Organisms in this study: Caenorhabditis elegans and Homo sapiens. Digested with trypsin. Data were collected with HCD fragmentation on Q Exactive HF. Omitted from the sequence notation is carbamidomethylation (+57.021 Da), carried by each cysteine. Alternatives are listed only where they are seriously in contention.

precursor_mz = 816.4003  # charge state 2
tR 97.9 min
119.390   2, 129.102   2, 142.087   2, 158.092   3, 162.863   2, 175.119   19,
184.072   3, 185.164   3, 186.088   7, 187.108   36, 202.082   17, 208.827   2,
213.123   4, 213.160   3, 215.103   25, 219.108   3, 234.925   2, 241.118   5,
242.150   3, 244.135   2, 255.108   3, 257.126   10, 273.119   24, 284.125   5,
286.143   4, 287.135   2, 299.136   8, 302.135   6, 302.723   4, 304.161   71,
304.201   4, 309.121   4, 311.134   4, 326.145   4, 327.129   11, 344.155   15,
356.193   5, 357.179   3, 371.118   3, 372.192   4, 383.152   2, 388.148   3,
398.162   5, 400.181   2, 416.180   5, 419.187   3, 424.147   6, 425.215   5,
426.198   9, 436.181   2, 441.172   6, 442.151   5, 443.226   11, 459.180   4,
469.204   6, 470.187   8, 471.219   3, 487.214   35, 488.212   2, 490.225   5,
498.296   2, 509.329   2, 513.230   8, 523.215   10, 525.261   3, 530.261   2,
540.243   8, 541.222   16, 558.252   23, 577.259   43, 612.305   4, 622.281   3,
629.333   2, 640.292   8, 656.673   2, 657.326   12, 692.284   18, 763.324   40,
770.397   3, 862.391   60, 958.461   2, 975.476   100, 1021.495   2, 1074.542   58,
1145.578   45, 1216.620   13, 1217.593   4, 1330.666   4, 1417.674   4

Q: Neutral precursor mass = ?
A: Mass (neutral) 1630.786 Da, computed as (m/z − 1.00728) × 2.

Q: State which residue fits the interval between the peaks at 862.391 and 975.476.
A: The interval measures 113.085 and matches leucine or isoleucine (L/I), residue mass 113.084.

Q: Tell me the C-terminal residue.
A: That is arginine (R).

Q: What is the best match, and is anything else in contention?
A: DVSNAAVIVADSADER - almost certain

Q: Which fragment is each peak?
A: y9 975.476; y2 304.161; y8 862.391; y10 1074.542; y11 1145.578; y5 577.259; y7 763.324; a2 187.108; b5 487.214; b2 215.103; int(SNA) 273.119; b6 558.252; y1 175.119; y6 692.284; int(SN) 202.082; b6-NH3 541.222; int(SNAA) 344.155; y12 1216.620; b7 657.326; int(NAA) 257.126; b7-NH3 640.292; b6-H2O 540.243; b5-NH3 470.187; int(NA) 186.088; b5-H2O 469.204; b3 302.135; y4 490.225; b3-H2O 284.125; b4-H2O 398.162; b4 416.180; int(NAAV) 356.193; y13 1330.666; y3 419.187; b8 770.397; int(VI) 213.160; int(SNA-H2O) 255.108; y1-NH3 158.092; int(VI-CO) 185.164; int(SN-H2O) 184.072; int(AAV) 242.150; a6 530.261; y2-NH3 287.135

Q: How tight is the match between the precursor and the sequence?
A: Error +3.8 ppm vs. calculated m/z 816.3972.

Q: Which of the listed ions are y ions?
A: y1, y2, y3, y4, y5, y6, y7, y8, y9, y10, y11, y12 and y13.